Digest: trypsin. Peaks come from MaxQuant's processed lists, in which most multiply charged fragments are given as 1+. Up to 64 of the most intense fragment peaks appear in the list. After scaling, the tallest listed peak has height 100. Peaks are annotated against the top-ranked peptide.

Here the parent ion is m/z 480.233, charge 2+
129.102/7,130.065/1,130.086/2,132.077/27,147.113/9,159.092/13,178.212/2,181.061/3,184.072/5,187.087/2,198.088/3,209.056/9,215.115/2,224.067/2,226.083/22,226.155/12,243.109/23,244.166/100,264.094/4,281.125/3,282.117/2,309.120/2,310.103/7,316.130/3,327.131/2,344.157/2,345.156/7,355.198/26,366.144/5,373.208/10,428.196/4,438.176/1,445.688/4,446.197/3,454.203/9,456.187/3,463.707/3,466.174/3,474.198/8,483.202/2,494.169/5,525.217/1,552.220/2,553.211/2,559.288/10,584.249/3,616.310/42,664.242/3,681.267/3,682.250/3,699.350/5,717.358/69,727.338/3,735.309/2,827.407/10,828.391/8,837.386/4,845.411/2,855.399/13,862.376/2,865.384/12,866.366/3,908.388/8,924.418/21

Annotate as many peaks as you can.
147.11  y1 +K
244.17  y2 +P
373.21  y3 +E
559.29  y4 +W
616.31  y5 +G
717.36  y6 +T
845.41  y7 +Q
243.11  b2 +NQ
344.16  b3 +T
129.10  y1-H2O
130.09  y1-NH3
226.16  y2-H2O
355.20  y3-H2O
699.35  y6-H2O
827.41  y7-H2O
828.39  y7-NH3
226.08  b2-NH3
327.13  b3-NH3
215.12  a2
316.13  internal WE
345.16  internal TGW
474.20  internal TGWE
159.09  imm. W

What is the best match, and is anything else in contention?
NQTGWEPK
P(correct): 0.99

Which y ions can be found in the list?
y1, y2, y3, y4, y5, y6 and y7.